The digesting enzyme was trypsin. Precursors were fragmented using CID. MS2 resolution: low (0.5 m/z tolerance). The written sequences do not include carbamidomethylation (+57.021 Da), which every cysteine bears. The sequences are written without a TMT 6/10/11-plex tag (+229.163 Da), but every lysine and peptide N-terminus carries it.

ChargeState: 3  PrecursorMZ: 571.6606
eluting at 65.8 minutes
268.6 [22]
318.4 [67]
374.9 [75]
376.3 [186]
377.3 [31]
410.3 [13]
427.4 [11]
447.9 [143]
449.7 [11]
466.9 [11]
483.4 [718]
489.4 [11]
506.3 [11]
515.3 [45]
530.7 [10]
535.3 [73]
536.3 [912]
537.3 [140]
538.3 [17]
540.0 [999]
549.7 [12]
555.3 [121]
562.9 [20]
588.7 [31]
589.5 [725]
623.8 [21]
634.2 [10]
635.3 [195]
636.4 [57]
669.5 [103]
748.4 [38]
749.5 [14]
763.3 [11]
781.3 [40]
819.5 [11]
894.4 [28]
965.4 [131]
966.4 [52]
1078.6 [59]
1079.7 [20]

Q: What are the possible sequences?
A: SYDSVLALVCK - firm, 99%

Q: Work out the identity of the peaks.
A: y1 376.3; y2 536.3; y2^2+ 268.6; y3 635.3; y3^2+ 318.4; y4 748.4; y4^2+ 374.9; y5 819.5; b5 781.3; b6 894.4; b6^2+ 447.9; b7 965.4; b7^2+ 483.4; b8 1078.6; b8^2+ 540.0; b9^2+ 589.5; b10^2+ 669.5; y1 iso1 377.3; y2 iso1 537.3; y3 iso1 636.4; y4 iso1 749.5; b7 iso1 966.4; b8 iso1 1079.7

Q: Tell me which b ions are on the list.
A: b5, b6, b7, b8, b9 and b10.